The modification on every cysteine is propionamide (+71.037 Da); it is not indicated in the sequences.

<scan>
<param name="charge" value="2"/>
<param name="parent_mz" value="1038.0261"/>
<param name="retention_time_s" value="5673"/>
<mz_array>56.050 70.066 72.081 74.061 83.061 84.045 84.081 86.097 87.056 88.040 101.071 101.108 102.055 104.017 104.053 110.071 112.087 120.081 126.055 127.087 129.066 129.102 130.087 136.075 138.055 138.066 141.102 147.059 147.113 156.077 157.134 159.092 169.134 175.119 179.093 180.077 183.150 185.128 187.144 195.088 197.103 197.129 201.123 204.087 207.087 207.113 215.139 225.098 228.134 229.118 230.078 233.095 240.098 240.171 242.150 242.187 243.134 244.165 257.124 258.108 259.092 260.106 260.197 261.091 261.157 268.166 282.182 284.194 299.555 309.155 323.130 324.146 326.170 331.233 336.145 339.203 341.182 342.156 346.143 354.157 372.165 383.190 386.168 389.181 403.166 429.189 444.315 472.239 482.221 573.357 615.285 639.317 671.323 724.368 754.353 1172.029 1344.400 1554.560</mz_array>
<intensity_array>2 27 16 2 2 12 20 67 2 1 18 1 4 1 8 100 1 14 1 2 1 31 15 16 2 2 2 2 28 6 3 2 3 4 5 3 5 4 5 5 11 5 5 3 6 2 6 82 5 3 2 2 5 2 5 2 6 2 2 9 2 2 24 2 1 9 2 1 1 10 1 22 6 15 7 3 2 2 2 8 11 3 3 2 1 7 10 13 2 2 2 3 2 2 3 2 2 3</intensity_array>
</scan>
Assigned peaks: y1+ +K = 147.11; y2+ +L = 260.20; y3+ +A = 331.23; y4+ +L = 444.32; y5+ +E = 573.36; b2+ +HS = 225.10; b3+ +F = 372.17; b4+ +G = 429.19; b6+ +PL = 639.32; b7+ +D = 754.35; y1-H2O+ = 129.10; y1-NH3+ = 130.09; y2-H2O+ = 242.19; b2-H2O+ = 207.09; b3-H2O+ = 354.16; a2+ = 197.10; int(LA-CO) = 157.13; int(LA) = 185.13; int(SL) = 201.12; int(EL-CO) = 215.14; int(LD) = 229.12; int(QE-H2O) = 240.10; int(LQ) = 242.15; int(EL) = 243.13; int(QQ) = 257.12; int(QE) = 258.11; int(GPL) = 268.17; int(PLD) = 326.17; int(GPLD) = 383.19; int(QQE) = 386.17; int(SFGP) = 389.18; P immonium = 70.07; E-H2O immonium = 84.05; K-NH3 immonium = 84.08; L/I immonium = 86.10; D immonium = 88.04; Q immonium = 101.07; K immonium = 101.11; E immonium = 102.06; H immonium = 110.07; F immonium = 120.08; Y immonium = 136.08
Candidate sequences:
1) HSFGPLDYESLQQELALK, probability 99%
Modifications: none; Molecular formula: C94H143N23O30; Calculated mass: 2074.0371 Da; Matched intensity: 75%; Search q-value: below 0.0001; From protein: Isoform 3 of Glutaminase kidney isoform, mitochondrial (GLS, O94925-3); Protein positions: 551-568; Observed mass: 2074.038 Da; Residues the ladder does not order: H1-S2, P5-L6, Y8-Q13

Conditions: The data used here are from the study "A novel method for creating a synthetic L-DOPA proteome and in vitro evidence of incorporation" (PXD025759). The sample originates from Homo sapiens. Sample details: strain: SH-SY5Y; material: cell lysate tryptic digest (pooled, untreated cells); treatment: none (unconverted control digest); dose: none. The digestion used trypsin. Spectra were acquired on Q Exactive.